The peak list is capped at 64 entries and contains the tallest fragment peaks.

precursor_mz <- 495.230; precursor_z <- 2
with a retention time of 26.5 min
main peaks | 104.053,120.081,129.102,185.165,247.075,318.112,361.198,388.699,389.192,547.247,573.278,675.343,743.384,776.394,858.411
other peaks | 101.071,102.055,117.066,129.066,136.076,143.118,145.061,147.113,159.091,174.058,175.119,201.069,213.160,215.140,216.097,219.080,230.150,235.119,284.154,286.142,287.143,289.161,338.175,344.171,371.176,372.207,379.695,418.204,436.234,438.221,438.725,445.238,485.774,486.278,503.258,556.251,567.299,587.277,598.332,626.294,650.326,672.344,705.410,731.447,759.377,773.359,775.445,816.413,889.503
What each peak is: [(361.198, "y2"), (573.278, "y4"), (318.112, "b3"), (247.075, "b2"), (743.384, "y6"), (858.411, "y7"), (104.053, "Imm-M"), (175.119, "y1"), (672.344, "y5"), (219.080, "a2"), (556.251, "y4-NH3"), (287.143, "y4^2"), (159.091, "Imm-W"), (286.142, "DAV internal"), (344.171, "y2-NH3")]
Interpretation: MDAVPDWR
Certainty: almost certain, 99%
Organism: Akkermansia muciniphila

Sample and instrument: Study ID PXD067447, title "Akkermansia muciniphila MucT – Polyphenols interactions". The material is from Akkermansia muciniphila ATCC BAA-835. The peptides result from digestion with trypsin. Acquisition: HCD on Orbitrap Exploris 480.